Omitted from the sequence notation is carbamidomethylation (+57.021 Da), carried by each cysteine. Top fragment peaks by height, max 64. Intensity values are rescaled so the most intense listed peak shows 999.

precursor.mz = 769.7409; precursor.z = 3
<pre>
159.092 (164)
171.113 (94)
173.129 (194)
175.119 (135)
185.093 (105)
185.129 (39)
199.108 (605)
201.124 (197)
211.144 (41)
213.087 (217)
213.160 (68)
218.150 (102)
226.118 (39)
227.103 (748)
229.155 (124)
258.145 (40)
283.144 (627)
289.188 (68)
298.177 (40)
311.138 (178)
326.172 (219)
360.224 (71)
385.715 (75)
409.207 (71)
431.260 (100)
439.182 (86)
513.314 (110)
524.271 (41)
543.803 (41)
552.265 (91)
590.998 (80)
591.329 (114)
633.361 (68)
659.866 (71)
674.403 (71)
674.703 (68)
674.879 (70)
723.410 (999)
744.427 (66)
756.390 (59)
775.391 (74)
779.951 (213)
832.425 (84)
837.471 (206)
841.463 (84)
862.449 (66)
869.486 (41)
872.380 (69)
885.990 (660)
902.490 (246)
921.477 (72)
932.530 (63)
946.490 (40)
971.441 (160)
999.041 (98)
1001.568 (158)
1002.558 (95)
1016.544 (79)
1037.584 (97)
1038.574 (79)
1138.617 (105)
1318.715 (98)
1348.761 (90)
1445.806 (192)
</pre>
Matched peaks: 218.150 is y(2) +AK, 289.188 is y(3) +A, 360.224 is y(4) +A, 431.260 is y(5) +A, 744.427 is y(8) +EAI, 902.490 is y(10) +SA, 1001.568 is y(11) +V, 1138.617 is y(12) +H, 1348.761 is y(14) +PL, 674.879 is y(14)^2, 1445.806 is y(15) +P, 723.410 is y(15)^2, 779.951 is y(16)^2 +L, 837.471 is y(17)^2 +D, 885.990 is y(18)^2 +P, 999.041 is y(20)^2 +PE, 311.138 is b(2) +YF, 201.124 is y(2)-17, 283.144 is a(2), 185.093 is int(PD-28), 185.129 is int(AI), 199.108 is int(PE-28), 211.144 is int(LP), 213.087 is int(PD), 227.103 is int(PE), 258.145 is int(VSA), 326.172 is int(PDL), 439.182 is int(PEPD), 552.265 is int(PEPDL), 633.361 is int(PDLPPL)
Likeliest peptide: YFPEPDLPPLHVSAEAIAAAAK
Match probability: 0.99
Other candidates: nothing close
PTMs: none
Elemental formula: C108H163N25O31
Theoretical neutral mass: 2306.1947 Da
Explained intensity: 70%
Backbone bonds with an ion: 14 of 21
Organism: Myxococcus xanthus
Precursor neutral mass: 2306.201 Da
Residues whose order the peaks leave open: Y1-F2, P3-E4, P9-L10, S13-A14, E15-I17, A21-K22

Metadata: The sample was obtained from Myxococcus xanthus DK 1622. Conditions of this sample: strain: DK1622 derivative. The digesting enzyme was trypsin. Recorded on Q Exactive.